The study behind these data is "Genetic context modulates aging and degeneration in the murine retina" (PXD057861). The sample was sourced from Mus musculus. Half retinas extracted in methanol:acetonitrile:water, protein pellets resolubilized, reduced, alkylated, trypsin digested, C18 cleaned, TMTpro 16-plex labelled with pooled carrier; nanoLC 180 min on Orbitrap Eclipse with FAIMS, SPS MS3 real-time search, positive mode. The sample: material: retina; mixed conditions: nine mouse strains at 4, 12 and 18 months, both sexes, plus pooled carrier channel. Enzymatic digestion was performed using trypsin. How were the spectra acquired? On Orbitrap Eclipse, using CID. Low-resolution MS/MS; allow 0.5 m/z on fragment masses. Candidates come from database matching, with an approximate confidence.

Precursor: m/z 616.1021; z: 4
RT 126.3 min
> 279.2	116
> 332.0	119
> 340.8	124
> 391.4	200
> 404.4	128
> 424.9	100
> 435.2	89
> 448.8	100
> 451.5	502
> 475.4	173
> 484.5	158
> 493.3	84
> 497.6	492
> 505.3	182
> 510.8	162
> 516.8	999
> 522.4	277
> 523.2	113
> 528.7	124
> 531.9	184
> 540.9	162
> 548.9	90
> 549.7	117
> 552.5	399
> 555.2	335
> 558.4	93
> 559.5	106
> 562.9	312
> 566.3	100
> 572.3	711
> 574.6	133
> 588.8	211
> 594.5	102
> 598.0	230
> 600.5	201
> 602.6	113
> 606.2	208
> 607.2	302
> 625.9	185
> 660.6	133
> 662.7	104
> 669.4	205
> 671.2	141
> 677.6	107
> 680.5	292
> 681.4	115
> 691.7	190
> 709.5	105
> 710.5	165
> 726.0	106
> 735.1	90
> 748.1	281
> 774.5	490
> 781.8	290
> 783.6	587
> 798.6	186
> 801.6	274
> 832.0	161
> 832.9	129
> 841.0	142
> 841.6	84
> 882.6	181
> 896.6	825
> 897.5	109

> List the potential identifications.
(tmtpro)-VTLYDPMSGILTSVQTK(tmtpro) (99%)

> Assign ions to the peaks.
ion	m/z
b_1	404.4
y_1	451.5
b_6++	497.6
y_2	552.5
b_3-H2O	600.5
y_3	680.5
y_3 isotope	681.4
b_10++	691.7
y_11++	735.1
b_11++	748.1
y_12++	783.6
b_12++	798.6
b_5	896.6
b_5 isotope	897.5

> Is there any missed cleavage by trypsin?
Zero.